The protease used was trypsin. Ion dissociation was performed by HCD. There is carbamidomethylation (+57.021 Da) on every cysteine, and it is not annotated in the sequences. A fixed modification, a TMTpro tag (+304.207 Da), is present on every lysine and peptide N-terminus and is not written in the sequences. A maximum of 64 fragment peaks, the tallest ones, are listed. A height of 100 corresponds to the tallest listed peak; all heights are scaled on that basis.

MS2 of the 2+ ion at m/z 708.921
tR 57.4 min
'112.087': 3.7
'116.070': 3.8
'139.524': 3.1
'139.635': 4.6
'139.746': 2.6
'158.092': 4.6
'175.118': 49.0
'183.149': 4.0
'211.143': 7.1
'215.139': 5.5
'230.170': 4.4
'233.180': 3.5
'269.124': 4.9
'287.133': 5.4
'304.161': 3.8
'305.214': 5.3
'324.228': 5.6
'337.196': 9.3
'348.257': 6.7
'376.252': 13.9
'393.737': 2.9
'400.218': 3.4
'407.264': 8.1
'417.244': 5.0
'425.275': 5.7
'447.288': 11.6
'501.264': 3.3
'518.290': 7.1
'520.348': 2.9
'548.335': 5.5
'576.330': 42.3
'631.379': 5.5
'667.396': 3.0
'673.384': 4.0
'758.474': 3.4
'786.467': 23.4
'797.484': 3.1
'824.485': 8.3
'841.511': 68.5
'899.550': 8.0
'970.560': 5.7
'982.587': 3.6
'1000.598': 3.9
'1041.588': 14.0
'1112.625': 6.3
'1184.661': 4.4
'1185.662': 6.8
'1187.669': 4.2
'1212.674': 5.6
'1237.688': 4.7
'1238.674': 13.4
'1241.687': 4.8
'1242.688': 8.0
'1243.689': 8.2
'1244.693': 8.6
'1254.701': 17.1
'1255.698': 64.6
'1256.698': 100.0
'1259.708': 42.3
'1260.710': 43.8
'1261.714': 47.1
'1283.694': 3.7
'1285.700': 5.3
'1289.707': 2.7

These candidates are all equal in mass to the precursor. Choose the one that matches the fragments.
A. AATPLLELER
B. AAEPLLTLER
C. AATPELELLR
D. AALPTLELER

Answer: B (AAEPLLTLER). The b and y ions that match come to 10 for A, 15 for B, 6 for C and 9 for D.

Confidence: confident
Peak labels:
112.087	immonium R-NH3
158.092	y1-NH3
175.118	y1
287.133	y2-NH3
304.161	y2
305.214	whole tag
324.228	internal PLL
348.257	a1
376.252	b1
400.218	y3-NH3
417.244	y3
425.275	internal PLLT
447.288	b2
501.264	y4-NH3
518.290	y4
548.335	a3
576.330	b3
631.379	y5
667.396	internal PLLTLE
673.384	b4
758.474	a5
786.467	b5
824.485	y7-NH3
841.511	y7
899.550	b6
970.560	y8
982.587	b7-H2O
1000.598	b7
1041.588	y9